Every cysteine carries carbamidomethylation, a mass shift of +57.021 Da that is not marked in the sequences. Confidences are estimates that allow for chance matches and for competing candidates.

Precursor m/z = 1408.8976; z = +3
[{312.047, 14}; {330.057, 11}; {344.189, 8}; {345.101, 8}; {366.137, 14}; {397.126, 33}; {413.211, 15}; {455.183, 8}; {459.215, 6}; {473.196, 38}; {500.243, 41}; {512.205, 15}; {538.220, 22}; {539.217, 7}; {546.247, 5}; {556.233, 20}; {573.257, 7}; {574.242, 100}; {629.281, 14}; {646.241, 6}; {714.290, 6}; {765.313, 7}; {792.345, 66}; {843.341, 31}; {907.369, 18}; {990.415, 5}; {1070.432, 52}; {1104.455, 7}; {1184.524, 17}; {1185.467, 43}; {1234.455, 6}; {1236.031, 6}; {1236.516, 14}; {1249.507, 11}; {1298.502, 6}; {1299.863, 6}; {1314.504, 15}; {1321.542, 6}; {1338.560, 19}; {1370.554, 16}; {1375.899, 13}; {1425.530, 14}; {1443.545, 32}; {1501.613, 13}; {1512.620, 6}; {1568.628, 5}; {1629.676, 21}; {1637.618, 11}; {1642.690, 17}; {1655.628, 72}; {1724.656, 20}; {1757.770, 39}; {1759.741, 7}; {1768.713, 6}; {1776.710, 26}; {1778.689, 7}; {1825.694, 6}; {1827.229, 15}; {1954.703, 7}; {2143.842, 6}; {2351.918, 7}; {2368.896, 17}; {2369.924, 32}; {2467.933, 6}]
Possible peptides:
* DN(+0.98)GGKTPGDFNYAY(+79.97)QKPESTTESPDEEDYDYESHEK picked at isotope +1: 0.90
Mods: deamidation on N2 and phosphorylation on Y14 | Elemental formula: C177H248N43O76P | Monoisotopic mass: 4222.6601 Da | Explained intensity: 66% | Backbone bonds with an ion: 17 of 35 | Source protein: Microtubule-associated protein 1B (Map1b, P15205) | Location: 1852-1887 | Residues the ladder does not order: D1-G4, P7-D9, Y12-A13, Y14-S23, P24-D25, H34-K36
What each peak is: 344.189 GGKT internal | 345.101 b(4) | 413.211 y(3) | 455.183 b(5)-H2O | 473.196 b(5) | 500.243 y(4) | 546.247 a(6) | 556.233 b(6)-H2O | 574.242 b(6) | 629.281 y(5) | 792.345 y(6) | 843.341 b(9) | 907.369 y(7) | 990.415 b(10) | 1070.432 y(8) | 1104.455 b(11) | 1185.467 y(9) | 1249.507 b(12)-H2O | 1314.504 y(10) | 1321.542 b(13)-NH3 | 1338.560 b(13) | 1375.899 parent-H3PO4^3 | 1425.530 y(11)-H2O | 1443.545 y(11) | 1568.628 b(28)-H2O^2 | 1637.618 y(13)-H2O | 1655.628 y(13) | 1724.656 y(14)-H2O | 1825.694 y(30)^2 | 1954.703 y(16)-H2O | 2368.896 y(20)-H2O | 2369.924 y(20)-NH3

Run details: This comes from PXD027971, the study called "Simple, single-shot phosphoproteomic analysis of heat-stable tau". Species in the dataset: Macaca mulatta and Rattus norvegicus. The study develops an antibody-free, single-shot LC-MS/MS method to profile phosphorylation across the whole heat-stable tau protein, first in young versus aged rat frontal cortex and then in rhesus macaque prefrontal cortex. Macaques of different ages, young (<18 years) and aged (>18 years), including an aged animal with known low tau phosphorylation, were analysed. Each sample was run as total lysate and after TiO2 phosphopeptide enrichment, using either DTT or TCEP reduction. Digestion was done with trypsin. MS used: Q Exactive.